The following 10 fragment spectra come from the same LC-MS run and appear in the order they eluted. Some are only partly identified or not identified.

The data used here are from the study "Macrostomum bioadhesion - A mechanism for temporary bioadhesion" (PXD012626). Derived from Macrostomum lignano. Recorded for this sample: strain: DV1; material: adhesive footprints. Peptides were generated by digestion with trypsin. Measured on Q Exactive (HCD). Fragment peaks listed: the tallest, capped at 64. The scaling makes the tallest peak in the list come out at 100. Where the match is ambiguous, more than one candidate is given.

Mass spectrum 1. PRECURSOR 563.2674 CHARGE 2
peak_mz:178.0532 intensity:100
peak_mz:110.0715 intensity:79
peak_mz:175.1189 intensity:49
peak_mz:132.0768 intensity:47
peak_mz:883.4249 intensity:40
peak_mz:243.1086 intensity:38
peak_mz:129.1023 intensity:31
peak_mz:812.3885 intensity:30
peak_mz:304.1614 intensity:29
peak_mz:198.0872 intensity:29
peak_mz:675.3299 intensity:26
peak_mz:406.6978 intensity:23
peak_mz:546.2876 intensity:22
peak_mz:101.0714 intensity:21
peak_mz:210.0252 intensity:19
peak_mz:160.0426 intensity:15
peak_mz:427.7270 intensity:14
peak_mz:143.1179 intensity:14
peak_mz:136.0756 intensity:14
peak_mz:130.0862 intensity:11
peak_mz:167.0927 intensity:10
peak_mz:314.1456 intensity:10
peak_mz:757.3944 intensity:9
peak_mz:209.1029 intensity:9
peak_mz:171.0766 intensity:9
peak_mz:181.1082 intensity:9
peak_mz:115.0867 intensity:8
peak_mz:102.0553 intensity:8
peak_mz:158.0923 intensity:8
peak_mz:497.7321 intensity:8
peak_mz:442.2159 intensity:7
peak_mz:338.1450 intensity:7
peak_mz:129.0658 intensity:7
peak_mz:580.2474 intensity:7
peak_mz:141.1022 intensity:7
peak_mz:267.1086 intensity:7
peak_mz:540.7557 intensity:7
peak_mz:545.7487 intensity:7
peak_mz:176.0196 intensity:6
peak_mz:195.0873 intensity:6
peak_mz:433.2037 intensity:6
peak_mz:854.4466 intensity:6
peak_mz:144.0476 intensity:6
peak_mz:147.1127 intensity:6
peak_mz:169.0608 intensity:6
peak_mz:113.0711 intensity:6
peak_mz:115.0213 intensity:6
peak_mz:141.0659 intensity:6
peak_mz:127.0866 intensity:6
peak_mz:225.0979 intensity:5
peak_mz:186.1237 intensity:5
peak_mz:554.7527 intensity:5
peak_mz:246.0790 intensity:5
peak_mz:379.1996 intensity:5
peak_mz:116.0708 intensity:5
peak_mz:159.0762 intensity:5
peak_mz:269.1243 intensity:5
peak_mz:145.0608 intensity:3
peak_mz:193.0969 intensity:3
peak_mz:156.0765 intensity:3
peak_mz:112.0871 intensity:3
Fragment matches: 175.12 (y1), 304.16 (y2), 433.20 (y3), 546.29 (y4), 675.33 (y5), 812.39 (y6), 406.70 (y6^2), 883.42 (y7), 442.22 (y7^2), 243.11 (b2), 314.15 (b3), 580.25 (b5), 158.09 (y1-NH3), 497.73 (y8-NH3^2), 225.10 (b2-H2O), 554.75 (prec-NH3^2), 181.11 (internal-AH-CO), 209.10 (internal-AH), 267.11 (internal-HE), 338.15 (internal-AHE), 101.07 (immonium Q), 102.06 (immonium E), 110.07 (immonium H), 112.09 (immonium R-NH3)
Potential peptides:
#1 [Carbamidomethyl]-GQAHELEER, moderate

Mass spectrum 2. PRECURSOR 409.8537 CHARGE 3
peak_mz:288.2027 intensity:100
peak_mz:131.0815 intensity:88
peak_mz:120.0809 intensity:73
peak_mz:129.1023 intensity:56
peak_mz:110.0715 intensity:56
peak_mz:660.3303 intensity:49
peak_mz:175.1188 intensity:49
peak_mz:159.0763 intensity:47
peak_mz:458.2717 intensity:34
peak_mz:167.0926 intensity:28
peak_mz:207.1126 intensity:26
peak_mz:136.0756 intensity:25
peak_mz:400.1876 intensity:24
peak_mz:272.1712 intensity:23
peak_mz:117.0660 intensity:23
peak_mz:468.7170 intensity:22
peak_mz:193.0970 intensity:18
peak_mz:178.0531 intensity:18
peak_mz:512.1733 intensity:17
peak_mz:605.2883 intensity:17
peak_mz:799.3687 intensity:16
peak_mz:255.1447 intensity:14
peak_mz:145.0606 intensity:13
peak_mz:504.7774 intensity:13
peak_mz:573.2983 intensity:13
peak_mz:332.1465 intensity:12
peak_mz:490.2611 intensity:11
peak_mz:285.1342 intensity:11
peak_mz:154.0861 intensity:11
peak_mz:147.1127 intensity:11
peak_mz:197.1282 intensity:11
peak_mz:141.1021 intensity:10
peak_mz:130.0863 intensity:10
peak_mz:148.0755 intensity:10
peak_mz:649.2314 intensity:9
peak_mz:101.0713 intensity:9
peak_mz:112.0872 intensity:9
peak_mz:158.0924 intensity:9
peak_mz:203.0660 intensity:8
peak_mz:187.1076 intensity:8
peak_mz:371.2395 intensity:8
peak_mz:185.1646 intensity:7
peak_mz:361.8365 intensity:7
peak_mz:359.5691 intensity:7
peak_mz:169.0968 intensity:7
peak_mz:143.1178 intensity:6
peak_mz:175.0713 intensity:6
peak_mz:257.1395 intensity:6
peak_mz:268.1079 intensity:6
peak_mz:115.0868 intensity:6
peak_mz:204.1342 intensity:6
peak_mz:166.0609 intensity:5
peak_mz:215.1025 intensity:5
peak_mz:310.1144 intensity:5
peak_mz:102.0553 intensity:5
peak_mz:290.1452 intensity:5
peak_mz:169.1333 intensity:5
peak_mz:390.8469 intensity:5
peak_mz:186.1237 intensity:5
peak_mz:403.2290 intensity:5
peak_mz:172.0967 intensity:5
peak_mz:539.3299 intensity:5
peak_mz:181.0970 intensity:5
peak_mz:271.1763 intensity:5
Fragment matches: 175.12 (y1), 288.20 (y2), 403.23 (y3), 490.26 (y4), 605.29 (y5), 799.37 (y6), 400.19 (y6^2), 468.72 (y7^2), 361.84 (y8^3), 390.85 (y9^3), 145.06 (b2), 158.09 (y1-NH3), 271.18 (y2-NH3), 117.07 (a2), 512.17 (internal-H[Carbamidomethyl]DSD), 110.07 (immonium H), 112.09 (immonium R-NH3), 120.08 (immonium F)
Potential peptides:
#1 GSFHH[Carbamidomethyl]DSDLR, moderate

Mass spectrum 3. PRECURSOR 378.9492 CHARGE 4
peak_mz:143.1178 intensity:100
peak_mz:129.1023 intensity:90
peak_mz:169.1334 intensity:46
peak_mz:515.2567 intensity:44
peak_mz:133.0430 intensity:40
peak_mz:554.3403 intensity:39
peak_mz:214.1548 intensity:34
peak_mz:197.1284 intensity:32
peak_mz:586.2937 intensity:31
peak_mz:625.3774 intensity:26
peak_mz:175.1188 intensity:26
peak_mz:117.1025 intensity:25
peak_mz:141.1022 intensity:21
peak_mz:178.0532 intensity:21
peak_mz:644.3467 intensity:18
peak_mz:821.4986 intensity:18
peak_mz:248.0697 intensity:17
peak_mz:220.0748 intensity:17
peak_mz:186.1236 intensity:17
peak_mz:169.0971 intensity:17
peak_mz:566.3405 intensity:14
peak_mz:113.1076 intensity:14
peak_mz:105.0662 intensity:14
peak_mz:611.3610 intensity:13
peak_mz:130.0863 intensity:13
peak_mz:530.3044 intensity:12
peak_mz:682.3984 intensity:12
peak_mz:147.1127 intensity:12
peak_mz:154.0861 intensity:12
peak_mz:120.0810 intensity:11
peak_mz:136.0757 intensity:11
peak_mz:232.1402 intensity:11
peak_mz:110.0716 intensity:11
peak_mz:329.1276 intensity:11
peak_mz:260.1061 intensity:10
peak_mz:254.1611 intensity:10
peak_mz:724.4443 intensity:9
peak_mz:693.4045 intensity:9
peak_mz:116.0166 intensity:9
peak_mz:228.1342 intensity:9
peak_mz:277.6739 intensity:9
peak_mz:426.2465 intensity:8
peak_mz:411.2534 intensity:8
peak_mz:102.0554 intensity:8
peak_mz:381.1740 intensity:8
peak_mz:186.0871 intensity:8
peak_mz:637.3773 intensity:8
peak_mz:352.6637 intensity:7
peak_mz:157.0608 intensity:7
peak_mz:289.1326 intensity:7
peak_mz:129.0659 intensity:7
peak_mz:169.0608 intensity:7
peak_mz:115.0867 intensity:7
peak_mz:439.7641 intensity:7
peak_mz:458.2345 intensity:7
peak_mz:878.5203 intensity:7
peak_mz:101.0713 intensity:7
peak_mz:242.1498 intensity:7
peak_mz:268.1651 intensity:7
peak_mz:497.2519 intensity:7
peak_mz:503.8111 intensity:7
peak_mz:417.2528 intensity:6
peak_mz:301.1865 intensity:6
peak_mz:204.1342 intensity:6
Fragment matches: 147.11 (y1), 204.13 (y2), 301.19 (y3), 554.34 (y5), 277.67 (y5^2), 625.38 (y6), 724.44 (y7), 821.50 (y8), 411.25 (y8^2), 503.81 (y9^2), 260.11 (b2), 129.10 (y1-H2O), 130.09 (y1-NH3), 186.12 (y2-H2O), 329.13 (b3-H2O), 133.04 (immonium C(cam))
Potential peptides:
#1 VC[Carbamidomethyl]SC[Carbamidomethyl]K[Carbamidomethyl]PVAPRPGK, weak
#2 [Carbamidomethyl]-VC[Carbamidomethyl]SC[Carbamidomethyl]KPVAPRPGK, very weak
Localization is not certain.

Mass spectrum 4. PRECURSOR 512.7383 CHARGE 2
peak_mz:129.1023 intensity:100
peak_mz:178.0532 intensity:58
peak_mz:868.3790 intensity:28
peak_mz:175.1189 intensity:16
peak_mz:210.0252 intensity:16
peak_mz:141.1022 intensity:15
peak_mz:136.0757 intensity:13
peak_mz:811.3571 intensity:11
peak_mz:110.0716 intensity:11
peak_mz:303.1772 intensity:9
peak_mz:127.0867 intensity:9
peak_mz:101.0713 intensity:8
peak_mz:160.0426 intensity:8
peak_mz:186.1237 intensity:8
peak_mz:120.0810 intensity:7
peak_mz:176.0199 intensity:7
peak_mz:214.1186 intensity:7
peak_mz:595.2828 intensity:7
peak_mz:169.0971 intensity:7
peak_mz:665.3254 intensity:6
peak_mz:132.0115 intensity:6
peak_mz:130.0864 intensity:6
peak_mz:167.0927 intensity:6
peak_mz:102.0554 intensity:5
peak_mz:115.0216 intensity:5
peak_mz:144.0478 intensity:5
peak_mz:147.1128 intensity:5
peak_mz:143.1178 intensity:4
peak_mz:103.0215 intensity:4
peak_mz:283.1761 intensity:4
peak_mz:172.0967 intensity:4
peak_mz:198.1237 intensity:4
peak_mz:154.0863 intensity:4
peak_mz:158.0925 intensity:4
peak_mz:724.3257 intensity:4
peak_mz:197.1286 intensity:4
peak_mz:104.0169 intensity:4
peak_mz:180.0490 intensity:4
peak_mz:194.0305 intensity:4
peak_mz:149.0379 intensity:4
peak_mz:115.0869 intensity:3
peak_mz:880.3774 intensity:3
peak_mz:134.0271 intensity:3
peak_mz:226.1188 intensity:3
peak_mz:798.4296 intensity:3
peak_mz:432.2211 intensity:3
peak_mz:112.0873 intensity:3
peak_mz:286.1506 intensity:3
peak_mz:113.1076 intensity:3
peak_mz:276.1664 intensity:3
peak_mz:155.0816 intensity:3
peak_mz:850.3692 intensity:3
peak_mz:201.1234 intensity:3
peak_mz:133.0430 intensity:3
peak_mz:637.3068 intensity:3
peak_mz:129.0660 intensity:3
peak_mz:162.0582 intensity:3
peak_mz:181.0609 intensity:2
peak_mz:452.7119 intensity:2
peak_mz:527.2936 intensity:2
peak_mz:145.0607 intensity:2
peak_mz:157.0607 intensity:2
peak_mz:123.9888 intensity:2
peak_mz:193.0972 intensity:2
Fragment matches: 175.12 (y1), 303.18 (y2), 432.22 (y3), 595.28 (y4), 724.33 (y5), 811.36 (y6), 868.38 (y7), 214.12 (b2), 158.09 (y1-NH3), 286.15 (y2-NH3), 129.10 (a1), 186.12 (a2), 145.06 (internal-GS), 101.07 (immonium Q), 102.06 (immonium E), 112.09 (immonium R-NH3), 136.08 (immonium Y)
Potential peptides:
#1 [Carbamidomethyl]-VGSEYEQR, strong
PTMs: carbamidomethylation on the N-terminus
Matched intensity: 46%
Order not shown by the fragments: none

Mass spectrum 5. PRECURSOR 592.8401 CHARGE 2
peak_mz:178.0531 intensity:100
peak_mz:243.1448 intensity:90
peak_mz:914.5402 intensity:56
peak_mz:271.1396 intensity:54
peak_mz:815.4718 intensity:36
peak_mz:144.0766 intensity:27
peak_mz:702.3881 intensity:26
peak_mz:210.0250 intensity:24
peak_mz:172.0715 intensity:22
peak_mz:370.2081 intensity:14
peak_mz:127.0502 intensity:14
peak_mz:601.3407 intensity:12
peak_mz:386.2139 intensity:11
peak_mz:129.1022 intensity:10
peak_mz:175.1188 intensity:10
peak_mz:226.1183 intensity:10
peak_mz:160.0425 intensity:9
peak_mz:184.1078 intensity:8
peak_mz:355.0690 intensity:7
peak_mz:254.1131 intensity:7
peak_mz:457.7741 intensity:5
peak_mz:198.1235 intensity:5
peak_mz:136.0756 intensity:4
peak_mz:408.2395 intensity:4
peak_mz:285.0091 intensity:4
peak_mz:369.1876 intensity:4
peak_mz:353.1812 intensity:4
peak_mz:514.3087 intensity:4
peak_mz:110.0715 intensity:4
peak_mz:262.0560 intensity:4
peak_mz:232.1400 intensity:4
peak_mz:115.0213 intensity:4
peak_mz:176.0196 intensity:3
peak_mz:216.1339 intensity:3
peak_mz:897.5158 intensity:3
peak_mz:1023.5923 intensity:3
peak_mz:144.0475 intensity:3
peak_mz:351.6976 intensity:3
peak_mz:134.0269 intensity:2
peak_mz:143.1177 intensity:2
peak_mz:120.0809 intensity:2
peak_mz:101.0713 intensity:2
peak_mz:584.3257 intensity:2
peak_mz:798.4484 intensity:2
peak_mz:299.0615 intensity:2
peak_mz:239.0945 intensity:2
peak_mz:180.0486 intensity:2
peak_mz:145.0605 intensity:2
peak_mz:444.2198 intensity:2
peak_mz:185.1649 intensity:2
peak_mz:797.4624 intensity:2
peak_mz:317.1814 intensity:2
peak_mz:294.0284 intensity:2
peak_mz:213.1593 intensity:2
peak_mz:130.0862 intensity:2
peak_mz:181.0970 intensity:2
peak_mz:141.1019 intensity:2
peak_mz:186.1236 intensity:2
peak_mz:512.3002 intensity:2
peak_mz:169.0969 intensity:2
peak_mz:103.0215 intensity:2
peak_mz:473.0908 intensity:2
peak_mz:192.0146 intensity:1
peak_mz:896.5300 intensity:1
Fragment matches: 175.12 (y1), 386.21 (y3), 514.31 (y4), 601.34 (y5), 702.39 (y6), 351.70 (y6^2), 815.47 (y7), 408.24 (y7^2), 914.54 (y8), 457.77 (y8^2), 172.07 (b1), 271.14 (b2), 370.21 (b3), 369.19 (y3-NH3), 797.46 (y7-H2O), 798.45 (y7-NH3), 897.52 (y8-NH3), 254.11 (b2-NH3), 353.18 (b3-NH3), 144.08 (a1), 243.14 (a2), 584.33 (prec-NH3^2), 185.16 (internal-VL-CO), 198.12 (internal-SK-H2O), 213.16 (internal-VL), 216.13 (internal-SK), 317.18 (internal-TSK)
Potential peptides:
#1 [Carbamidomethyl]-NVVLTSKPNR, moderate

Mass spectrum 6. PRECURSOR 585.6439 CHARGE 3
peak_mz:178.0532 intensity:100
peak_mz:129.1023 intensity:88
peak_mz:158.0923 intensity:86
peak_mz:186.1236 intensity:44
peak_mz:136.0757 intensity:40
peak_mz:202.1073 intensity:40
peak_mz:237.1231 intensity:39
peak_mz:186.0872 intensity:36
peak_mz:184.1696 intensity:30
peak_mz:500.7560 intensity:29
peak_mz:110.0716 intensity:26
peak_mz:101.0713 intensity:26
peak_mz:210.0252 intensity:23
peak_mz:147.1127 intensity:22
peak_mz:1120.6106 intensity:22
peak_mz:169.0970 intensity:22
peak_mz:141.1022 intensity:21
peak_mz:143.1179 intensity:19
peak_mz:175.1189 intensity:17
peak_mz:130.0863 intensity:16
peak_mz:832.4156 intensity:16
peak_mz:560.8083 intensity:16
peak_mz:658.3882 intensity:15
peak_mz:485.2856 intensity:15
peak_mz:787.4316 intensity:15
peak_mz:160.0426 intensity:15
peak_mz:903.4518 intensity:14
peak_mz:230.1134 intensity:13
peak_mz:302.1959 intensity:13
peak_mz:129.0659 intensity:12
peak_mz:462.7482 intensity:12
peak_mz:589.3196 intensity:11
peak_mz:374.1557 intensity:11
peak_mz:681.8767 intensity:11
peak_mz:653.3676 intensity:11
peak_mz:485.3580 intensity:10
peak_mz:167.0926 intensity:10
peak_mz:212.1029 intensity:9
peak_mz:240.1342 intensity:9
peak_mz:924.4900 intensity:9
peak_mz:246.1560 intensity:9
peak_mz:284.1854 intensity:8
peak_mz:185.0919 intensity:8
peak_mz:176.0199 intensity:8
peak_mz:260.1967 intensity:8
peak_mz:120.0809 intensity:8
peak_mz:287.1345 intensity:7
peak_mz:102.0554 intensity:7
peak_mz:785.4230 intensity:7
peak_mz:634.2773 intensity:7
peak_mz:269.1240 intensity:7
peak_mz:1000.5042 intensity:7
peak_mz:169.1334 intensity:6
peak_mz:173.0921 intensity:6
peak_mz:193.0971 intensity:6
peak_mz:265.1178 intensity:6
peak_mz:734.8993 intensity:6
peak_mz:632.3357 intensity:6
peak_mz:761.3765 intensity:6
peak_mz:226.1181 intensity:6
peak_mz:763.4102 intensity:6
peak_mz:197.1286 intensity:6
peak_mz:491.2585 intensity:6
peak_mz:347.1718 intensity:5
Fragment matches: 147.11 (y1), 260.20 (y2), 658.39 (y6), 787.43 (y7), 924.49 (y8), 462.75 (y8^2), 1120.61 (y10), 560.81 (y10^2), 653.37 (y12^2), 734.90 (y13^2), 785.42 (y14^2), 186.09 (b2), 287.13 (b3), 129.10 (y1-H2O), 130.09 (y1-NH3), 269.12 (b3-H2O), 158.09 (a2), 101.07 (immonium Q), 102.06 (immonium E), 110.07 (immonium H), 136.08 (immonium Y)
Potential peptides:
#1 [Carbamidomethyl]-GATYGKPVHEGVNQLK, moderate

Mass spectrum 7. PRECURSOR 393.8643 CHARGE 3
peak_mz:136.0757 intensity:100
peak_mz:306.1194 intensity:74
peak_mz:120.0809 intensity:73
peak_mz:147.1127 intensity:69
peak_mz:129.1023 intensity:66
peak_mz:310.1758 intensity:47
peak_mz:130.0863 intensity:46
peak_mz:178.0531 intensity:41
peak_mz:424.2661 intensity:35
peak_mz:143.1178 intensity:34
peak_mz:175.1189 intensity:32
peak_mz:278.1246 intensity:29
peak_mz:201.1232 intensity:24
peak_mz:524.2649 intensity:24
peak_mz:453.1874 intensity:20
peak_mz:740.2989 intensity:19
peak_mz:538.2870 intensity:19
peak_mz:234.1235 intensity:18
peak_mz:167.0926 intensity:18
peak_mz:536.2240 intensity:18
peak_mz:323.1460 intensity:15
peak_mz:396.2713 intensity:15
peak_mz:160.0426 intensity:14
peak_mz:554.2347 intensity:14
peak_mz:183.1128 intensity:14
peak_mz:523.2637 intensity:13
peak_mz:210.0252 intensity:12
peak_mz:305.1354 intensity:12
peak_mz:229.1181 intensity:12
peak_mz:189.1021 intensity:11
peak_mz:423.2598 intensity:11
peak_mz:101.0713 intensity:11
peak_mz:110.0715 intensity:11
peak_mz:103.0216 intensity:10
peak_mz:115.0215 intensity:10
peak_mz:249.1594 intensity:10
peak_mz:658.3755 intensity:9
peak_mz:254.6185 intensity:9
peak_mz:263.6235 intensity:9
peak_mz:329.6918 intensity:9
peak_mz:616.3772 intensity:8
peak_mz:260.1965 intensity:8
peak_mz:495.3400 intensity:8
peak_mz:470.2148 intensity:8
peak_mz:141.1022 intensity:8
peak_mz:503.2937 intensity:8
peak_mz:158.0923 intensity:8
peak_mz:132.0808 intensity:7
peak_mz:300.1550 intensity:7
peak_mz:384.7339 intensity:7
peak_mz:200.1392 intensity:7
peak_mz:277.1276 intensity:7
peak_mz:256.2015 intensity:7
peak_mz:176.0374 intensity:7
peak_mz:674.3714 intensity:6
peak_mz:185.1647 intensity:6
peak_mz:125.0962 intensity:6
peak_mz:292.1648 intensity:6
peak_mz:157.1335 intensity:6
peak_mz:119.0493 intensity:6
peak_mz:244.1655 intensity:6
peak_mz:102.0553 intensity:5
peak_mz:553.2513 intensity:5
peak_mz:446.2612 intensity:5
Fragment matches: 147.11 (y1), 310.18 (y2), 423.26 (y3), 538.29 (y4), 323.15 (b2), 470.21 (b3), 129.10 (y1-H2O), 130.09 (y1-NH3), 292.16 (y2-H2O), 305.14 (b2-H2O), 306.12 (b2-NH3), 453.19 (b3-NH3), 553.25 (b4-H2O), 554.23 (b4-NH3), 277.13 (b4-H2O^2), 740.30 (b6-NH3), 101.07 (a1), 201.12 (internal-DL-CO), 229.12 (internal-DL), 300.16 (internal-ADL), 110.07 (immonium H), 120.08 (immonium F), 136.08 (immonium Y)
Potential peptides:
#1 QH[Carbamidomethyl]FTADLYK, weak
#2 [Carbamidomethyl]-QHFTADLYK, very weak
Localization is not certain.

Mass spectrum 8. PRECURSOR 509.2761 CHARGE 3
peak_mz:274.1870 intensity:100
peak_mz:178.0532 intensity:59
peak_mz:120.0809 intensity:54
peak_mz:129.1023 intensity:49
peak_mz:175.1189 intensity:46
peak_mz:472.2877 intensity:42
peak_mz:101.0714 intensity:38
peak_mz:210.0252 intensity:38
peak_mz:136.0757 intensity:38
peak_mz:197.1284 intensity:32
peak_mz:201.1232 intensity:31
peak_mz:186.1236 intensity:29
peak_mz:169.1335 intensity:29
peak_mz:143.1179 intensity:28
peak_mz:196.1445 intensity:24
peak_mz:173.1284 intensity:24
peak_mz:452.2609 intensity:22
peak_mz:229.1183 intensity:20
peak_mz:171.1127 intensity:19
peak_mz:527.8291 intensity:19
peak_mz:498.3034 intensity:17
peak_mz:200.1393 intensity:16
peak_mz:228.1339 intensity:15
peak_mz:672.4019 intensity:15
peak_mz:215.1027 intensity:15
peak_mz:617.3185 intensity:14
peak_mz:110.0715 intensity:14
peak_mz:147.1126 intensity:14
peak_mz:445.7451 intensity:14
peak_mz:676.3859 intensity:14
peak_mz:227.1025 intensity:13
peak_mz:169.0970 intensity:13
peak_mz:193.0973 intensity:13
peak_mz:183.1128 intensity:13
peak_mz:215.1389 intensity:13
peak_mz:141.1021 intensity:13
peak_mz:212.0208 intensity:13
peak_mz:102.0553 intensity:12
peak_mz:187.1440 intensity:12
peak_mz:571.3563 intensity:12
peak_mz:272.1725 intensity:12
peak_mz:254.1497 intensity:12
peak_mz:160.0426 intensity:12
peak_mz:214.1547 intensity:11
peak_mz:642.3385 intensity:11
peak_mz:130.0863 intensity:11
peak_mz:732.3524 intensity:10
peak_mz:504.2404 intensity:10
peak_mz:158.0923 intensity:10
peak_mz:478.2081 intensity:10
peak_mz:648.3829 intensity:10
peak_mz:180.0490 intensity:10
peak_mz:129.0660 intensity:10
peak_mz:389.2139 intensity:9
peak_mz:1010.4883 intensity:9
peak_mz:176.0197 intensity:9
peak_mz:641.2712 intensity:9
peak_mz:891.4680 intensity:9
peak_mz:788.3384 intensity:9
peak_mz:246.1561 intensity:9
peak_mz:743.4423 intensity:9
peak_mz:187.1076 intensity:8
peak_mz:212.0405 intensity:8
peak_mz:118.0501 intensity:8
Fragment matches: 175.12 (y1), 274.19 (y2), 389.21 (y3), 504.24 (y4), 617.32 (y5), 732.35 (y6), 642.34 (y11^2), 158.09 (y1-NH3), 452.26 (b4-NH3), 648.38 (b6-NH3), 891.47 (b8-NH3), 445.75 (b8-H2O^2), 101.07 (a1), 214.15 (a2)
Potential peptides:
#1 QLARPVQDLDDVR picked at isotope +1, very strong
PTMs: none
Matched intensity: 25%
Order not shown by the fragments: Q1-L2, A3-Q7

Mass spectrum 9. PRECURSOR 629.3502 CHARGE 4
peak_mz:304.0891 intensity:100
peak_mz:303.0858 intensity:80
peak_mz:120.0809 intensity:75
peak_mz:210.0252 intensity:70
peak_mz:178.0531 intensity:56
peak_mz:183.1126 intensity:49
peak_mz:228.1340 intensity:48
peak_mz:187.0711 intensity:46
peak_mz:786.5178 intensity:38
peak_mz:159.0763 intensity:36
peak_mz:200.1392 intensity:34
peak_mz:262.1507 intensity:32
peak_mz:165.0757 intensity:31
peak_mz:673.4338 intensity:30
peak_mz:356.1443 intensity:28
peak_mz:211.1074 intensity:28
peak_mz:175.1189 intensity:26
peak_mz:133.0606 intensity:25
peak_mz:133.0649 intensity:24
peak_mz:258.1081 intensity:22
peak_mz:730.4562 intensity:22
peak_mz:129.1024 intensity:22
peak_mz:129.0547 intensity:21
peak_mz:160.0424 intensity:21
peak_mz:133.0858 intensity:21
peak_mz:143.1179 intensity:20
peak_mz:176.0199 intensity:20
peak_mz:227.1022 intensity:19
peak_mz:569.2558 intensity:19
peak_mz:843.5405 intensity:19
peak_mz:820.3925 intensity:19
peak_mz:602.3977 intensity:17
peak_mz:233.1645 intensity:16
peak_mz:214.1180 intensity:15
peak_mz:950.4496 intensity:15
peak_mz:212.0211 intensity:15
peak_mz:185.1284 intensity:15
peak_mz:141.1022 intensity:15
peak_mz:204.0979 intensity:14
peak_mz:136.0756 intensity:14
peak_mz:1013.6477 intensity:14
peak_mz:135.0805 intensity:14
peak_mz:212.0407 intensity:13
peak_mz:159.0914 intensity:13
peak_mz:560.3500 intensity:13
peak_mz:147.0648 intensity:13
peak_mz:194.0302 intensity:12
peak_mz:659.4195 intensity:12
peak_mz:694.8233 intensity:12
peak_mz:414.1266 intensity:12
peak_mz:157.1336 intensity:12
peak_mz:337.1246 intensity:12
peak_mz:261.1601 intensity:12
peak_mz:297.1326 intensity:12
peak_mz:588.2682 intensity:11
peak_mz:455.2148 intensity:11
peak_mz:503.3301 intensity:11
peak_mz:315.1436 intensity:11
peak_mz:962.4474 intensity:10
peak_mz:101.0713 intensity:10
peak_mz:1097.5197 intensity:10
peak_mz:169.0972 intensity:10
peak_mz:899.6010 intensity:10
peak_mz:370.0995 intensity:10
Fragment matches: none
Potential peptides: none found

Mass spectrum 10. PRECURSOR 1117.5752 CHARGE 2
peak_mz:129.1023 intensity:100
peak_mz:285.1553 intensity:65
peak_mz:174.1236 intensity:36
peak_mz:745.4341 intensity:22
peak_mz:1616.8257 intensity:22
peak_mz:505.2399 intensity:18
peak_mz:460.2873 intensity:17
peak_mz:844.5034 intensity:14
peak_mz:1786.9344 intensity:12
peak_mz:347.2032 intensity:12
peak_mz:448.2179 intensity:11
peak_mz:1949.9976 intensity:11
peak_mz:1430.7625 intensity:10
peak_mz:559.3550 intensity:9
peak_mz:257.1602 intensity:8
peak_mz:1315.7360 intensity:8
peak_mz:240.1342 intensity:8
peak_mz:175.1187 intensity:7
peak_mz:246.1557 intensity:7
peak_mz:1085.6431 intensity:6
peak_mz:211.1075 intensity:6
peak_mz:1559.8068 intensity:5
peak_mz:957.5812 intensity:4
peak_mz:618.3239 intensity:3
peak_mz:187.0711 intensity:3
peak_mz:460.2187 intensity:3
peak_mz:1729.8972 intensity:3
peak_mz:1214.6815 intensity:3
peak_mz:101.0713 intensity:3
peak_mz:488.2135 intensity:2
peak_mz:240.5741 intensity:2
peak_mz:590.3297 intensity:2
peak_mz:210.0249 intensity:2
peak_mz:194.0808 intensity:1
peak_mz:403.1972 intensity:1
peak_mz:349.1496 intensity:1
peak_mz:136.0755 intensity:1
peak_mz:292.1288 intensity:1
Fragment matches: 175.12 (y1), 246.16 (y2), 347.20 (y3), 460.29 (y4), 559.36 (y5), 745.43 (y6), 844.50 (y7), 957.58 (y8), 1085.64 (y9), 1214.68 (y10), 1315.74 (y11), 1430.76 (y12), 1559.81 (y13), 1616.83 (y14), 1729.90 (y15), 1786.93 (y16), 1950.00 (y17), 285.16 (b2), 448.22 (b3), 505.24 (b4), 618.32 (b5), 488.21 (b4-NH3), 129.10 (a1), 257.16 (a2), 590.33 (a5), 187.07 (internal-GE), 292.13 (internal-QY), 349.15 (internal-QYG), 101.07 (immonium Q), 136.08 (immonium Y)
Potential peptides:
#1 [Carbamidomethyl]-VQYGLGEDTEQIVWVLTAR, moderate